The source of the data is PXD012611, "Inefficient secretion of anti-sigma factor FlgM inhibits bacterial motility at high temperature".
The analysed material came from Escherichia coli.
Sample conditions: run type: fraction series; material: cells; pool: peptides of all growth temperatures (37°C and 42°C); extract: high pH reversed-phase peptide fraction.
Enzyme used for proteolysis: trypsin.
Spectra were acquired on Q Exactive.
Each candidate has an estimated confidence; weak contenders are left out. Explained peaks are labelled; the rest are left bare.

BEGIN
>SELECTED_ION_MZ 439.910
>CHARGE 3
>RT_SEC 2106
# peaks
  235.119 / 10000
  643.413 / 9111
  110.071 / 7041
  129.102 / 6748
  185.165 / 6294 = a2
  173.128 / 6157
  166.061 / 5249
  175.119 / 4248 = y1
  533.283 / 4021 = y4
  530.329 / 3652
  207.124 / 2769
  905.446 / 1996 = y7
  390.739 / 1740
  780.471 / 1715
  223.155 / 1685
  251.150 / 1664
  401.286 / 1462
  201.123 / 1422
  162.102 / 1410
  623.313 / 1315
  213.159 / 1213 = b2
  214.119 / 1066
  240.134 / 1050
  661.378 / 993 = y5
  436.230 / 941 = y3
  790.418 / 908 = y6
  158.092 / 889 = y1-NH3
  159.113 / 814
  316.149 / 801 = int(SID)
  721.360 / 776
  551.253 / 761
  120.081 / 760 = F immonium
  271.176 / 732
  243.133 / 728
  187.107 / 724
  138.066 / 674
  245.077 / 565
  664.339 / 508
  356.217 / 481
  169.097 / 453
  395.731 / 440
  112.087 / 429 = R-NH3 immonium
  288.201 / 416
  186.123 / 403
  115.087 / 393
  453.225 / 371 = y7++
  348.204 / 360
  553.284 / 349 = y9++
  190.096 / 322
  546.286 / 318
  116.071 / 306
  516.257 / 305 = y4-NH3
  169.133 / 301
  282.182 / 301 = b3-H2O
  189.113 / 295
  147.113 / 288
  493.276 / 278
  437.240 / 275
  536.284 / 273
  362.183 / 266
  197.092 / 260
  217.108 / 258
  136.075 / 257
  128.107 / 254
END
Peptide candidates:
1. LVSIDEKPNFR	0.99
Formula: C59H96N16O18
Calculated monoisotopic mass: 1316.7089 Da
Bonds covered: 7 of 10
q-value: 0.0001
Source protein: Riboflavin synthase (ribC, P0AFU8)
Observed mass: 1316.708 Da
Residues whose order the peaks leave open: L1-V2, S3-I4, N9-F10